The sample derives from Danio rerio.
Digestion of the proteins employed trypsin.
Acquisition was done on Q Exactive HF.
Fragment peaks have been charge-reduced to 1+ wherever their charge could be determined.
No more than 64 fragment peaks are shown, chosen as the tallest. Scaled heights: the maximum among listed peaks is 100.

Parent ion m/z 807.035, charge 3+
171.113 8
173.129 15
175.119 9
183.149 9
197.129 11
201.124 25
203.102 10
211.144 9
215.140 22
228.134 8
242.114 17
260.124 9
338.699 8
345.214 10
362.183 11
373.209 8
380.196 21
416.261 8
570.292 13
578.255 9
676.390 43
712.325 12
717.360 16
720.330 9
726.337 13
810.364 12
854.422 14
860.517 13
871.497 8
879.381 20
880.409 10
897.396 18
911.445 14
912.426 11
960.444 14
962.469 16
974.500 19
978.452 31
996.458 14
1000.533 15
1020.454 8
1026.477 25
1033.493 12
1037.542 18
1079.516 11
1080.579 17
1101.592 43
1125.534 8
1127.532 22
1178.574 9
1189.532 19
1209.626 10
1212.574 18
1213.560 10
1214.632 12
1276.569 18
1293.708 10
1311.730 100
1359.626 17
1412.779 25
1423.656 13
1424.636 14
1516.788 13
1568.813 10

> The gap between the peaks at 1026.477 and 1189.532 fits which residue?
Subtraction gives 163.055, which matches the residue mass of tyrosine (Y) (163.063).

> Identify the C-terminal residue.
Residue: lysine (K).

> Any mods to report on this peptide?
Yes. Modification entry: oxidation on M18.

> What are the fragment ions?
[(570.292, "y4"), (717.360, "y5"), (854.422, "y6"), (911.445, "y7"), (1026.477, "y8"), (1189.532, "y9"), (1276.569, "y10"), (1423.656, "y11"), (712.325, "y11²⁺"), (912.426, "y15²⁺"), (1020.454, "y17²⁺"), (380.196, "b3"), (810.364, "b7"), (897.396, "b8"), (996.458, "b9"), (962.469, "y8-CH4SO"), (362.183, "b3-H2O"), (578.255, "b5-H2O"), (879.381, "b8-H2O"), (978.452, "b9-H2O"), (1125.534, "b10-H2O"), (1212.574, "b11-H2O"), (215.140, "a2")]

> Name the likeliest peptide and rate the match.
  ELHSEVDSVFSYDGHFYM[+15.9949]IK - 99%

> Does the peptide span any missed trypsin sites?
Zero missed sites.